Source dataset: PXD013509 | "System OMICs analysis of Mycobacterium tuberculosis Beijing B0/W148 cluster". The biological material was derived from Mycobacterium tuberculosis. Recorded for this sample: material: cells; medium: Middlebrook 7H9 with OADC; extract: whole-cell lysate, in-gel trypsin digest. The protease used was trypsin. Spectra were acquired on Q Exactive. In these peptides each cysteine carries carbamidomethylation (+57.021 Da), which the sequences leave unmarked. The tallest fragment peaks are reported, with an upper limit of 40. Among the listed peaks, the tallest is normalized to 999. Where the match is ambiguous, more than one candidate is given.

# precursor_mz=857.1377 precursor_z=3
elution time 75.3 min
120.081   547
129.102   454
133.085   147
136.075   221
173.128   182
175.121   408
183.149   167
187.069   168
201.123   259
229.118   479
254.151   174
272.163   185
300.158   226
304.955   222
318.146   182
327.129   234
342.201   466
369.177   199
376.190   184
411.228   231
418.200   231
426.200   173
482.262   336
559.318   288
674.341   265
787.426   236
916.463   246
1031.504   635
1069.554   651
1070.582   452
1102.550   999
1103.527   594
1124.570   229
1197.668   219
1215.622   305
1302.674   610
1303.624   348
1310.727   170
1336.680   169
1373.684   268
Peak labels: 1069.554 y11; 120.081 F immonium; 175.121 y1; 327.129 b4-H2O; 418.200 y4; 426.200 b5-H2O; 1310.727 y13; 187.069 b2
Top candidate: ADGTVFGSGVGLVVLKPLAAAIDAGDR (prob. 60%)
Measured neutral mass: 2568.391 Da
Probable second peptide in the scan: IDLASLADELDAEALR/2 at m/z 857.95, with 229.118 b2; 342.201 b3; 559.318 y5; 674.341 y6; 787.426 y7; 916.463 y8; 1373.684 y13